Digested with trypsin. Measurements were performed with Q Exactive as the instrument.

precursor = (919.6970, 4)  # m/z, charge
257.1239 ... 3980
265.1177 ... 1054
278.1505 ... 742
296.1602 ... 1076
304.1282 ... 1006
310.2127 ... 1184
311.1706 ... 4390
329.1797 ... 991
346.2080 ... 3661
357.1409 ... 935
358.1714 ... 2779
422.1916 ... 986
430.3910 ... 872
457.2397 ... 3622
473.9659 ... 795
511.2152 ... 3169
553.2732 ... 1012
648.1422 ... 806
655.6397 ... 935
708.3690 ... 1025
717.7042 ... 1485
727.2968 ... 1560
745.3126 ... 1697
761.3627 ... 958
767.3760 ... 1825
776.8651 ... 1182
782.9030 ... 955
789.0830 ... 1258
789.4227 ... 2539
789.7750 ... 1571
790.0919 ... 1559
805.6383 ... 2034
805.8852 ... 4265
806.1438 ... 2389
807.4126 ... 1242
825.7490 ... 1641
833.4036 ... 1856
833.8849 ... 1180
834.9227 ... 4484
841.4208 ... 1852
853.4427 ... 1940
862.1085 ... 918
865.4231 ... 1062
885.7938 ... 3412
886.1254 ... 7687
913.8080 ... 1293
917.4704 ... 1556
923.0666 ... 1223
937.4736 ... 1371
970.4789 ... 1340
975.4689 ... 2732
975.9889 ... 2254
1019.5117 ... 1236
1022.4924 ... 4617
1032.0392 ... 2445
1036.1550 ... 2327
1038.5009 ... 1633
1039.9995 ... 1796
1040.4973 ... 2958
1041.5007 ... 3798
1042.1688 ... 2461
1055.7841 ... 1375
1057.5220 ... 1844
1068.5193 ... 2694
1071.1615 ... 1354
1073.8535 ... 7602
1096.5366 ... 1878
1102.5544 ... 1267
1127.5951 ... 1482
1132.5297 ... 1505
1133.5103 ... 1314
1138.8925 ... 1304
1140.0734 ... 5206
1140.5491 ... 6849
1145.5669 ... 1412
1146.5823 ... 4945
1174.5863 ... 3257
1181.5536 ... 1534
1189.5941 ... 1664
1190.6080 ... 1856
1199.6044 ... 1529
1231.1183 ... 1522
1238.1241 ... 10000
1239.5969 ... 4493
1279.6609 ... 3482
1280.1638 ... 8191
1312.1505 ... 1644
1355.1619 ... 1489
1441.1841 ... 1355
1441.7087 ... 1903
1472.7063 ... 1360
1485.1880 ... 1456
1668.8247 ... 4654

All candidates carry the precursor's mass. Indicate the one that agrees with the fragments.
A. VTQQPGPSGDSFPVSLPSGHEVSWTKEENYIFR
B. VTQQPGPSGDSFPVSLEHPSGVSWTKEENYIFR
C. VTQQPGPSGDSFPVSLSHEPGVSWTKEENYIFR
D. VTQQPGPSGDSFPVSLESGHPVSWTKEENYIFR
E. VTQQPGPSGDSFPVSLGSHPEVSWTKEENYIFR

D; VTQQPGPSGDSFPVSLESGHPVSWTKEENYIFR. Tally of matched b and y ions: 19 for A, 20 for B, 19 for C, 22 for D and 19 for E.

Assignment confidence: 0.99
Peak identities: y21++ 1238.1241, y29+++ 1073.8535, y19++ 1140.0734, y13 1668.8247, y27+++ 1022.4924, y13++ 834.9227, b3-H2O 311.1706, y28+++ 1041.5007, b4 457.2397, int. PGPSGD 511.2152, y17++ 13C 1040.4973, int. TQQ 358.1714, y16++ 975.4689, y18++ 1096.5366, y6 841.4208, y17++ 1039.9995, y20++ 1189.5941, y21+++ 825.7490, y9 1199.6044, y23++ 1355.1619, y11 1472.7063, y25++ 1441.1841, y7 970.4789, b22++ 1102.5544, b7 708.3690, b3 329.1797, int. PSGD 357.1409